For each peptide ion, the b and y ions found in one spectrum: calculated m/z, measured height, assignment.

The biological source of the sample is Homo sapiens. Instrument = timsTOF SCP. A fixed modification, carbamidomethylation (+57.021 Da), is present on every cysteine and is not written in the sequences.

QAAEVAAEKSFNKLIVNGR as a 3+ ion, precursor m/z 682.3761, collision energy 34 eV
271.140:43.9 "b3"
558.336:93.9 "y5"
638.380:46.9 "y11++"
671.420:44.9 "y6"
702.902:89.8 "y12++"
738.420:58.2 "y13++"
773.939:69.4 "y14++"
823.473:100.0 "y15++"
907.494:20.4 "b17++"
923.513:40.8 "y17++"

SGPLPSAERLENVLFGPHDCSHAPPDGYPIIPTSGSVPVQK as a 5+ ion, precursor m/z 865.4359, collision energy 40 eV
242.114:28.2 "b3"
275.171:38.1 "y2"
355.198:4.9 "b4"
401.227:35.6 "y8++"
471.293:100.0 "y4"
500.277:53.0 "y10++"
539.282:17.3 "b6"
556.819:48.5 "y11++"
610.320:32.7 "b7"
657.393:17.3 "y6"
675.854:34.6 "b13++"
714.414:22.3 "y7"
732.396:43.6 "b14++"
743.419:19.8 "y14++"
801.446:51.0 "y8"
829.443:28.2 "y16++"
902.494:21.3 "y9"
951.497:30.2 "b18++"
999.547:22.8 "y10"
1112.631:12.4 "y11"

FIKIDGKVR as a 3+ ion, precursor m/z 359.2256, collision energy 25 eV
389.255:13.6 "b3"
408.259:48.3 "y7++"
459.304:32.0 "y4"
502.339:38.1 "b4"
574.331:100.0 "y5"
687.415:40.1 "y6"
815.510:36.7 "y7"